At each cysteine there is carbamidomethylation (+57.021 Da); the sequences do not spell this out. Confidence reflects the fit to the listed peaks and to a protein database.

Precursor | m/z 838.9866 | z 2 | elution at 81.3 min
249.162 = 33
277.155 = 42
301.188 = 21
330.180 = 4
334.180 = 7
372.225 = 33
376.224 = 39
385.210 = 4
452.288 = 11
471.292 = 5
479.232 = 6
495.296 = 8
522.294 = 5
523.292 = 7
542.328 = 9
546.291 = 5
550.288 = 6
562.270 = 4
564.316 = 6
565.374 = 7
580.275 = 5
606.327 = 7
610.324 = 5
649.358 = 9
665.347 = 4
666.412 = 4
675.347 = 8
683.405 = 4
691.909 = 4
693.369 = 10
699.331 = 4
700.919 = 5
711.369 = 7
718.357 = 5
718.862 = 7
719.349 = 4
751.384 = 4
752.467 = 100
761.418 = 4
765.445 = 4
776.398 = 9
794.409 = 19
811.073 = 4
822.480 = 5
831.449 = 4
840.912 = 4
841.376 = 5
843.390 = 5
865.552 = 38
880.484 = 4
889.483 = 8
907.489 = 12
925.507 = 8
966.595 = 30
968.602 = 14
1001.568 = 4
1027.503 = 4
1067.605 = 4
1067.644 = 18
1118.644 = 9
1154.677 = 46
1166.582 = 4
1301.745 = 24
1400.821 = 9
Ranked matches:
1) IYVFSTTLPIAVAPGK (0.99)
Intensity explained: 72%; Backbone bonds with an ion: 11 of 15; Observed mass: 1675.959 Da
Peak labels: 301.188 y(3), 372.225 y(4), 471.292 y(5), 542.328 y(6), 752.467 y(8), 865.552 y(9), 966.595 y(10), 1067.644 y(11), 1154.677 y(12), 1301.745 y(13), 1400.821 y(14), 700.919 y(14)(2+), 277.155 b(2), 376.224 b(3), 523.292 b(4), 610.324 b(5), 711.369 b(6), 925.507 b(8), 691.909 y(14)-H2O(2+), 693.369 b(6)-H2O, 794.409 b(7)-H2O, 907.489 b(8)-H2O, 249.162 a(2), 495.296 a(4), 452.288 internal PIAVA

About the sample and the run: The sample was sourced from Adineta vaga. Proteolysis was carried out with trypsin. For these measurements the instrument was timsTOF Pro.